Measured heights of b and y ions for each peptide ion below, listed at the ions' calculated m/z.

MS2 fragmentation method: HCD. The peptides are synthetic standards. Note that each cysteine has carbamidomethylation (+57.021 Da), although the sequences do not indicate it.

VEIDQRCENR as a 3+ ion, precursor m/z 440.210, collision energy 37
175.119: 24.7 <y1+>
229.118: 14.5 <b2+>
289.162: 15.8 <y2+>
289.621: 1.5 <y4++>
367.672: 4.0 <y5++>
418.204: 7.2 <y3+>
431.701: 100.0 <y6++>
489.215: 12.6 <y7++>
545.757: 28.3 <y8++>
578.235: 18.2 <y4+>
610.278: 34.3 <y9++>

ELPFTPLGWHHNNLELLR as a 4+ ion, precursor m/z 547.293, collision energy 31
175.119: 22.5 <y1+>
201.147: 2.6 <y3++>
243.134: 41.9 <b2+>
288.203: 11.2 <y2+>
340.187: 1.6 <b3+>
401.287: 55.2 <y3+>
463.578: 8.0 <y11+++>
487.255: 9.3 <b4+>
501.272: 2.3 <y12+++>
504.783: 15.8 <y8++>
515.253: 11.6 <b13+++>
530.330: 64.8 <y4+>
533.623: 31.2 <y13+++>
567.306: 15.2 <y14+++>
573.312: 19.9 <y9++>
648.680: 17.1 <y16+++>
666.352: 3.3 <y10++>
694.863: 43.4 <y11++>
715.354: 2.5 <b12++>
751.405: 20.9 <y12++>
757.457: 5.3 <y6+>
772.376: 3.0 <b13++>
799.931: 100.0 <y13++>
850.455: 49.7 <y14++>
871.500: 17.0 <y7+>
923.989: 19.9 <y15++>
1008.559: 25.8 <y8+>
1145.617: 5.8 <y9+>

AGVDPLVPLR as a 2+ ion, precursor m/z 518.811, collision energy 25
129.066: 3.5 <b2+>
175.119: 1.6 <y1+>
228.134: 19.7 <b3+>
288.203: 0.4 <y2+>
299.208: 0.3 <y5++>
343.161: 52.6 <b4+>
347.734: 56.3 <y6++>
385.256: 50.0 <y3+>
405.248: 21.6 <y7++>
440.214: 2.2 <b5+>
454.782: 1.7 <y8++>
483.293: 1.0 <y9++>
484.324: 11.6 <y4+>
553.298: 6.2 <b6+>
597.408: 8.1 <y5+>
652.366: 18.4 <b7+>
694.461: 100.0 <y6+>
809.488: 36.5 <y7+>
862.503: 0.3 <b9+>
908.556: 1.1 <y8+>
965.578: 0.7 <y9+>

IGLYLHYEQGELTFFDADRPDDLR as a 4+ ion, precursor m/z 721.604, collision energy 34
171.113: 15.6 <b2+>
175.119: 25.2 <y1+>
284.197: 6.5 <b3+>
288.203: 100.0 <y2+>
386.209: 11.4 <y6++>
403.230: 16.1 <y3+>
479.241: 14.5 <y8++>
536.755: 11.4 <y9++>
587.798: 3.2 <b10++>
610.289: 14.7 <y10++>
615.310: 9.6 <y5+>
652.320: 4.1 <b11++>
683.823: 16.0 <y11++>
734.347: 24.9 <y12++>
771.411: 4.8 <y6+>
775.357: 9.4 <y19+++>
790.889: 16.0 <y13++>
855.410: 7.0 <y14++>
860.466: 5.9 <b7+>
883.921: 12.4 <y15++>
957.475: 8.1 <y8+>
989.509: 9.6 <b8+>
1012.471: 10.1 <y17++>
1094.003: 13.2 <y18++>
1162.533: 6.6 <y19++>
1174.589: 4.0 <b10+>
1219.570: 4.0 <y10+>
1303.632: 5.2 <b11+>